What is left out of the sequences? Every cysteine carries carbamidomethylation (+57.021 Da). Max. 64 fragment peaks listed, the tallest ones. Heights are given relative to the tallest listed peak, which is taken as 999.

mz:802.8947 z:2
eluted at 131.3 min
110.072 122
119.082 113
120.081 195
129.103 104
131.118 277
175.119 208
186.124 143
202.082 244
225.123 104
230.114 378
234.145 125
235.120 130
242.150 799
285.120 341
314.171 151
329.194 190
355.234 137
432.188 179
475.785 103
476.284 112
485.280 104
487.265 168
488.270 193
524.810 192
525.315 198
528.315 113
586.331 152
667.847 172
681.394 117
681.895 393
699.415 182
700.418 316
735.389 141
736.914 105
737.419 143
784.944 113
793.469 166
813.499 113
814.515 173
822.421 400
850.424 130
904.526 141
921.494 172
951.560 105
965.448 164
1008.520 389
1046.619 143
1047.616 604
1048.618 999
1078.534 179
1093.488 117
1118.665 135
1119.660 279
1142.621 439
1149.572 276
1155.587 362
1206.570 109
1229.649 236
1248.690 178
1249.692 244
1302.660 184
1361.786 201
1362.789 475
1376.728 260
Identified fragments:
- 234.145: y(2)
- 735.389: y(7)
- 822.421: y(8)
- 921.494: y(9)
- 1008.520: y(10)
- 1155.587: y(11)
- 1302.660: y(12)
- 202.082: b(2)
- 129.103: y(1)-18
- 285.120: b(3)-18
- 432.188: b(4)-18
- 120.081: imm. F
Sequences that fit:
1. NSTFFSVSSSDLVSK | 0.99
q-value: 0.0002
Neutral mass: 1603.775 Da
Specificity: one end was not made by the enzyme
Order not shown by the fragments: N1-S2, S9-V13, S14-K15

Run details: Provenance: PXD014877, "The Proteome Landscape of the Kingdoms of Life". Digestion of the proteins employed trypsin. Measured on Q Exactive (HCD).